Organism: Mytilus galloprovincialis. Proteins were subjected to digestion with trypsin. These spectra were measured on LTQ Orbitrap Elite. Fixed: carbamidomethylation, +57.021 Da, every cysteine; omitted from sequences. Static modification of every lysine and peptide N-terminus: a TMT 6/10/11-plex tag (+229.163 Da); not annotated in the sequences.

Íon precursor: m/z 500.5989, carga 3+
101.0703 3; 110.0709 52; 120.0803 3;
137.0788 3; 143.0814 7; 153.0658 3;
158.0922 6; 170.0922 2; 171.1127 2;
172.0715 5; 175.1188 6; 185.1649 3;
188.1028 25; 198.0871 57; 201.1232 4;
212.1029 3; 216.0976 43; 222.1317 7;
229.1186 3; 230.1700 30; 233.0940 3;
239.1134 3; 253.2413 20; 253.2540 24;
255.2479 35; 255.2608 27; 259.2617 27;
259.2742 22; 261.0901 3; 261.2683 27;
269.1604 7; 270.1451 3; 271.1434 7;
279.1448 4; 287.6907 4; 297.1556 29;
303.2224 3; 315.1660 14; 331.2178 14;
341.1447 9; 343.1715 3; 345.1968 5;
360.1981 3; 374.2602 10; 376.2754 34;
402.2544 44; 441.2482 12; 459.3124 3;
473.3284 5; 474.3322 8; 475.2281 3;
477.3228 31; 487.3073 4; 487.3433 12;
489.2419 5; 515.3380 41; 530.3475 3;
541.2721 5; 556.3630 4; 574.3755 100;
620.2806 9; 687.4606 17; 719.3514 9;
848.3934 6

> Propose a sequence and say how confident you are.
{"TAIHEVMEQGR": "99%"}

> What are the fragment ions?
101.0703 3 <immonium Q>; 110.0709 52 <immonium H>; 120.0803 3 <none>;
137.0788 3 <none>; 143.0814 7 <none>; 153.0658 3 <none>;
158.0922 6 <y1-NH3>; 170.0922 2 <none>; 171.1127 2 <none>;
172.0715 5 <none>; 175.1188 6 <y1>; 185.1649 3 <none>;
188.1028 25 <none>; 198.0871 57 <none>; 201.1232 4 <none>;
212.1029 3 <none>; 216.0976 43 <none>; 222.1317 7 <none>;
229.1186 3 <none>; 230.1700 30 <tag ion>; 233.0940 3 <none>;
239.1134 3 <none>; 253.2413 20 <none>; 253.2540 24 <none>;
255.2479 35 <none>; 255.2608 27 <none>; 259.2617 27 <none>;
259.2742 22 <none>; 261.0901 3 <none>; 261.2683 27 <none>;
269.1604 7 <none>; 270.1451 3 <none>; 271.1434 7 <none>;
279.1448 4 <none>; 287.6907 4 <none>; 297.1556 29 <none>;
303.2224 3 <a1>; 315.1660 14 <none>; 331.2178 14 <b1>;
341.1447 9 <none>; 343.1715 3 <y3-NH3>; 345.1968 5 <none>;
360.1981 3 <y3>; 374.2602 10 <a2>; 376.2754 34 <none>;
402.2544 44 <b2>; 441.2482 12 <none>; 459.3124 3 <none>;
473.3284 5 <none>; 474.3322 8 <none>; 475.2281 3 <none>;
477.3228 31 <none>; 487.3073 4 <none>; 487.3433 12 <a3>;
489.2419 5 <y4>; 515.3380 41 <b3>; 530.3475 3 <none>;
541.2721 5 <none>; 556.3630 4 <none>; 574.3755 100 <none>;
620.2806 9 <y5>; 687.4606 17 <none>; 719.3514 9 <y6>;
848.3934 6 <y7>

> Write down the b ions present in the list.
b1, b2 and b3.

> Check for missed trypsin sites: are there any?
No missed cleavages.

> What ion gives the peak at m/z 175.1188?
For m/z 175.1188, the assignment is y1: the last residue (R), charge 1+.

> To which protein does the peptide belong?
DNA replication licensing factor MCM3 (MGAL_10B046007, A0A8B6FWP8), residues 110 to 120.